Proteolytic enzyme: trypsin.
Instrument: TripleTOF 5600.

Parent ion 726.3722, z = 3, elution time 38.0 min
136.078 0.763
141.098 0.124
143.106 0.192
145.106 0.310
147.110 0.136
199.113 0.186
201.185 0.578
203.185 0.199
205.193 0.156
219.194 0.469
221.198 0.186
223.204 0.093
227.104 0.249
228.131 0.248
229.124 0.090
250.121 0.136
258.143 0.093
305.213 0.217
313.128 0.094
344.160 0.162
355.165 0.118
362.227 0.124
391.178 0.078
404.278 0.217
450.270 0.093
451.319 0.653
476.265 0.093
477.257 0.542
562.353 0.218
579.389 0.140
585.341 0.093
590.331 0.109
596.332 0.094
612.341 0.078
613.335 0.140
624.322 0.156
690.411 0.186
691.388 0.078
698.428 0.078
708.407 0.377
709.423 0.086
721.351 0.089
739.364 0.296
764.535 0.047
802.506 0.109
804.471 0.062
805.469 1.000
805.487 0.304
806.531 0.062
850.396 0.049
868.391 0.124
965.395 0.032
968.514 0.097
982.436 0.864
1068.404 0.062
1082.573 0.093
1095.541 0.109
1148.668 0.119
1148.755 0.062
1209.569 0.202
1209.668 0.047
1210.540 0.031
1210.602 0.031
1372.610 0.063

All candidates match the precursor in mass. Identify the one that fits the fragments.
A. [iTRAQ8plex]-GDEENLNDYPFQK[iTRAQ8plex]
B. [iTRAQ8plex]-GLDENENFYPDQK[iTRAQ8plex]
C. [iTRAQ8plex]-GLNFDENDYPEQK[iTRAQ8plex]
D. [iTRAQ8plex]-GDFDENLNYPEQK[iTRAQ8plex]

Select D ([iTRAQ8plex]-GDFDENLNYPEQK[iTRAQ8plex]).

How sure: confident
Fragment ions: 136.08 immonium Y | 228.13 int NL | 305.21 whole tag | 362.23 b1 | 451.32 y1 | 476.27 y5-NH3 2+ | 477.26 b2 | 562.35 y2-NH3 | 596.33 a3 | 624.32 b3 | 690.41 y3-H2O | 691.39 y3-NH3 | 708.41 y3 | 721.35 b4-H2O | 739.36 b4 | 805.47 y4 | 850.40 b5-H2O | 868.39 b5 | 965.40 b6-NH3 | 968.51 y5 | 982.44 b6 | 1082.57 y6 | 1095.54 b7 | 1209.57 b8 | 1372.61 b9